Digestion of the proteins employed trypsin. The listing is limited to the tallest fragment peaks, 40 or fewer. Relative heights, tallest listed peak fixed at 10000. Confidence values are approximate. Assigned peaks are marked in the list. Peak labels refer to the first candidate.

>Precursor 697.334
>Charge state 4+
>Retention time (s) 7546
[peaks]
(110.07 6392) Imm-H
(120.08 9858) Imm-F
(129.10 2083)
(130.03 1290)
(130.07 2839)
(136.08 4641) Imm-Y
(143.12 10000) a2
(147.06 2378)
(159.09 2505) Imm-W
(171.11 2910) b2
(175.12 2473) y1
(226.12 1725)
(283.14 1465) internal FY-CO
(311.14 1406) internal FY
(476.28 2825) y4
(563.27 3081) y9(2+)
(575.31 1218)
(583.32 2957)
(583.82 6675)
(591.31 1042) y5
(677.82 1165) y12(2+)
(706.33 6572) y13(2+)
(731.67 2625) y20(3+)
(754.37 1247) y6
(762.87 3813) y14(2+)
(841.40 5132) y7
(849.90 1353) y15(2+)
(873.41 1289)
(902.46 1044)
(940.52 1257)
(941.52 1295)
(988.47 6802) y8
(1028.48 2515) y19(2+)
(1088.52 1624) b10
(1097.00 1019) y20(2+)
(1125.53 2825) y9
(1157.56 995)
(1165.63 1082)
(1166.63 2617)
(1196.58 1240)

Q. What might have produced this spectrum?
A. GLFYIHGGGWC[Propionamide]LGSAAHFSYDTLSR 0.90

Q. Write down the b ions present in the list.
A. b2 and b10.

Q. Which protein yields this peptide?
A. Arylacetamide deacetylase (Aadac, Q99PG0), residues 105 to 129.

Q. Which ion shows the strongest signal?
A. The ion a2 accounts for m/z 143.12: the first 2 residues (GL), charge 1+, minus CO.

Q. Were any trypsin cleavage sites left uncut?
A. Zero missed sites.